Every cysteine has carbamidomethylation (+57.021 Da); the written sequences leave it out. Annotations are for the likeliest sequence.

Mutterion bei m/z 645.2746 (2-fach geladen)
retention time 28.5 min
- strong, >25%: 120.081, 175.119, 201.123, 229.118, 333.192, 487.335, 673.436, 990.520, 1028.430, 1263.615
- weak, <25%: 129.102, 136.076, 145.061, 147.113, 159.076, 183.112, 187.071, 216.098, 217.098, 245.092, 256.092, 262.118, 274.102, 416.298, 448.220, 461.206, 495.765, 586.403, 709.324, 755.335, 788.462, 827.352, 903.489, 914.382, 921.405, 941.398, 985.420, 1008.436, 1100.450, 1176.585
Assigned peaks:
  147.113 y1 +K
  333.192 y2 +W
  448.220 y3 +D
  755.335 y6 +SGY
  941.398 y8 +GE
  1028.430 y9 +S
  262.118 b2 +FN
  129.102 y1-H2O
  245.092 b2-NH3
  256.092 SGE-H2O internal
  274.102 SGE internal
  120.081 imm(F)
  136.076 imm(Y)
Hits: {"FNSGESGYDWK": 0.99}
Modified residues: none
Formula: C58H76N14O20
Calculated mass: 1288.5360 Da
Error: -1.1 ppm
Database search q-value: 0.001
Neutral mass: 1288.535 Da
Stretches of unproven order: F1-N2, G4-E5, S6-Y8

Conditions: enzyme=trypsin. The instrument was Q Exactive HF, and the fragmentation method was HCD.